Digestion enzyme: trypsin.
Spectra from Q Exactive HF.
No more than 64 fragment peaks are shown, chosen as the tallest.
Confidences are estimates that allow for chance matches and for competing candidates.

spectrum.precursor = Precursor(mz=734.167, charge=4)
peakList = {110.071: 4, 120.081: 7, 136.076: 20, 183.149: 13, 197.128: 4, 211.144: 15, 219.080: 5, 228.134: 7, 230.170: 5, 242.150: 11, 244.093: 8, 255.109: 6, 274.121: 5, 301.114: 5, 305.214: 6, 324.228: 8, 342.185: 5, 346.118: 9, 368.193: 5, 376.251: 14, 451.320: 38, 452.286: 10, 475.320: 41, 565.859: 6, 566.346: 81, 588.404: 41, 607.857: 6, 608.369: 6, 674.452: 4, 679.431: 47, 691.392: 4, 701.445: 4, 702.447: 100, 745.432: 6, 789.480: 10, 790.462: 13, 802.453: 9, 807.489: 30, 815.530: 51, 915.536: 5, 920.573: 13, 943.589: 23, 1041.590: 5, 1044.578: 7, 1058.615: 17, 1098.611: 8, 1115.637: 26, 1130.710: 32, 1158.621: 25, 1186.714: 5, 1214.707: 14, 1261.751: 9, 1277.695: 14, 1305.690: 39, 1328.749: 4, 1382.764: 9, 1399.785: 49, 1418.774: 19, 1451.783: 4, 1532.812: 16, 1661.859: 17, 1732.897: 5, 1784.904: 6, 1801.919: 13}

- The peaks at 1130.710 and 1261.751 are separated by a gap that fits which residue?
  Spacing 131.041 -> methionine (M), residue mass 131.040.

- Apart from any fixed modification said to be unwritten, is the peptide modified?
  Yes. To report: a TMTpro tag on the N-terminus, carbamidomethylation on C12 and a TMTpro tag on K21.

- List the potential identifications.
  (+304.21)-AVLNLQDGVNAC(+57.02)IMPLLQIDK(+304.21) (prob. 0.99)

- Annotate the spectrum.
  b4 702.447
y2 566.346
b5 815.530
b11 1399.785
y3 679.431
b2 475.320
b3 588.404
y1 451.320
y7 1130.710
y4 807.489
b8 1115.637
b6 943.589
b7 1058.615
int(PL) 211.144
b1 376.251
b9 1214.707
y5 920.573
y4-17 790.462
int(PL-28) 183.149
int(LQ) 242.150
y4-18 789.480
int(PLLQ) 452.286
y8 1261.751
int(NAC(+57.02)) 346.118
b11-17 1382.764
b8-17 1098.611
int(PLL) 324.228
int(QD) 244.093
int(LN) 228.134
tag ion 305.214
y7^2+ 565.859
int(IMP) 342.185
int(C(+57.02)I) 274.121
int(QDG) 301.114
a9 1186.714
b7-17 1041.590
b10 1328.749
a4 674.452